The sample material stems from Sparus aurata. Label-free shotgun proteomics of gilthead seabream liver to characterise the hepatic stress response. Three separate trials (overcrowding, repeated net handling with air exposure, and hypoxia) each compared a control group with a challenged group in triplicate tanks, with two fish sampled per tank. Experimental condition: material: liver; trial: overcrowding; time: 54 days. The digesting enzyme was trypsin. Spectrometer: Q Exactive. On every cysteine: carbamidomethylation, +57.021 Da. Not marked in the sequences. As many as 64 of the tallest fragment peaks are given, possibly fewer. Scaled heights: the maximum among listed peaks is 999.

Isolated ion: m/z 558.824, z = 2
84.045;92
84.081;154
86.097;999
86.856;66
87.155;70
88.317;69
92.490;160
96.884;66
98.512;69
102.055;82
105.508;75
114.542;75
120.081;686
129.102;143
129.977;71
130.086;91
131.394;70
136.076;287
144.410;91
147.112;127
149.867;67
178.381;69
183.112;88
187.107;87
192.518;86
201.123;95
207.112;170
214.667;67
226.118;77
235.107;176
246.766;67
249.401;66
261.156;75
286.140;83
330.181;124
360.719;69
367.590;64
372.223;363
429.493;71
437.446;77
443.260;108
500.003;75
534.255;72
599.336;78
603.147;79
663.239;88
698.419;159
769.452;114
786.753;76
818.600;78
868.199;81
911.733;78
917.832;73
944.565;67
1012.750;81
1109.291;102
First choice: FSLAGVVAPGAK
Reliability: almost certain
Molecular formula: C52H85N13O14 | Theoretical neutral mass: 1115.6339 Da | Explained intensity: 51% | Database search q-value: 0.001 | Neutral mass: 1115.633 Da | Order taken from the database: F1-S2, G5-V7, P9-A11
Marked peaks:
K-NH3 immonium: 84.081
L/I immonium: 86.097
F immonium: 120.081
y1-H2O: 129.102
y1-NH3: 130.086
y1: 147.112
y2-NH3: 201.123
a2: 207.112
internal APG: 226.118
b2: 235.107
b3-H2O: 330.181
y4: 372.223
y5: 443.260
y8: 698.419
y9: 769.452